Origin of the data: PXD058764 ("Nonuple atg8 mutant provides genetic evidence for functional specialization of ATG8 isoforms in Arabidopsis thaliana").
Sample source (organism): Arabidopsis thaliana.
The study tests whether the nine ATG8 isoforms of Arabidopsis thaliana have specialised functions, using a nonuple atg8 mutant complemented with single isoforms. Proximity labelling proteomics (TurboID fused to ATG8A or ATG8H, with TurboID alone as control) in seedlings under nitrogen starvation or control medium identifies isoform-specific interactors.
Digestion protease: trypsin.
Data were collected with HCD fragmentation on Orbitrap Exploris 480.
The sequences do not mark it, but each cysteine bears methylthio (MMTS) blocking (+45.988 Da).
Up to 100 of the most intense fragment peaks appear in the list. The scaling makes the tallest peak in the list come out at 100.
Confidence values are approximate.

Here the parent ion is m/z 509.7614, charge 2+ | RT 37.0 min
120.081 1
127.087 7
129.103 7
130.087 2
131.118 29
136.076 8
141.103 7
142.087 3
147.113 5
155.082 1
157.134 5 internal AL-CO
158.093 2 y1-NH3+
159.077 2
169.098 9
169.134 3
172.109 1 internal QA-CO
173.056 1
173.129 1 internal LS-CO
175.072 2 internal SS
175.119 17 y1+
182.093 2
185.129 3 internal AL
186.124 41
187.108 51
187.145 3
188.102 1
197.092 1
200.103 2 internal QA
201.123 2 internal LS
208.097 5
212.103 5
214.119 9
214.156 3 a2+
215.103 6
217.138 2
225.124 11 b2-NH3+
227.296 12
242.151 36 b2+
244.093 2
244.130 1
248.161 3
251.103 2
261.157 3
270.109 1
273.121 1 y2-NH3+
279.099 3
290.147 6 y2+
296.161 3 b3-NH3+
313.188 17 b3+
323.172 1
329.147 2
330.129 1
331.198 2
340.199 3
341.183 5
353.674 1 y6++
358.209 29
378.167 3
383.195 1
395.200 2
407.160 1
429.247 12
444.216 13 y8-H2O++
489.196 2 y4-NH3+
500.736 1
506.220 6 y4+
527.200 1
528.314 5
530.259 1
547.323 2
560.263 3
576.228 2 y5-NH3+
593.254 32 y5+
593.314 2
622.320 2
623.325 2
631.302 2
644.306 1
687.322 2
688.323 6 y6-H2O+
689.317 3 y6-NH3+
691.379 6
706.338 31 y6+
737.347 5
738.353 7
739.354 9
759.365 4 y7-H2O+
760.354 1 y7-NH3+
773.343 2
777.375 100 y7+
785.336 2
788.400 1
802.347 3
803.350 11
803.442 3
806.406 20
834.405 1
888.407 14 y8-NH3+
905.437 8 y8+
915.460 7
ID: LQALSSEDR [very strong, 99%]
Elemental formula: C41H71N13O17
Error: -0.8 ppm
Cleavages seen: 7 of 8
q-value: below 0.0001
Neutral mass: 1017.508 Da